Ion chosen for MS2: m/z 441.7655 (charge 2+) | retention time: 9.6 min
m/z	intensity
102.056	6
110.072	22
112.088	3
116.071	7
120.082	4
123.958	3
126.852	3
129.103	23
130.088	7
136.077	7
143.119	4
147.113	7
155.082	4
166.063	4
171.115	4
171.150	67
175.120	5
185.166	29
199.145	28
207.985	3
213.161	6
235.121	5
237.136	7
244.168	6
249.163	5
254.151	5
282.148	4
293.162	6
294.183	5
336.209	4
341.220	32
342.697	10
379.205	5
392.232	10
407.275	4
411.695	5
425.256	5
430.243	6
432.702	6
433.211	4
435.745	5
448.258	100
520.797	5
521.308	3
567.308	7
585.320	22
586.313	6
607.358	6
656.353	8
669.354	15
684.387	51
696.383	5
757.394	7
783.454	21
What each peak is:
147.113  y1
294.183  y2
448.258  y4
585.320  y5
293.162  y5++
684.387  y6
342.697  y6++
783.454  y7
392.232  y7++
199.145  b2
129.103  y1-H2O
130.088  y1-NH3
171.150  a2
155.082  internal PG
235.121  internal HP
237.136  internal VH
110.072  H immonium
120.082  F immonium
Rank 1: VVVHPGFK (confident, 99%)
Chemical formula: C43H67N11O9 | Error: +4.7 ppm | Backbone bonds with an ion: 6 of 7 | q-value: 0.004 | Neutral mass: 881.516 Da | Specificity: one end was not made by the enzyme

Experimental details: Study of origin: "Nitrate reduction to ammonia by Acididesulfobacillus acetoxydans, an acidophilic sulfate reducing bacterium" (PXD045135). Material from Acididesulfobacillus acetoxydans was analysed. Conditions of this sample: strain: DSM 29876; material: cells; medium: anoxic basal medium with glycerol and yeast extract; time: mid-exponential phase; treatment: nitrate as electron acceptor (20 mM nitrate). The peptides come from proteins digested with trypsin. Spectra were recorded on Orbitrap Exploris 480 using HCD fragmentation.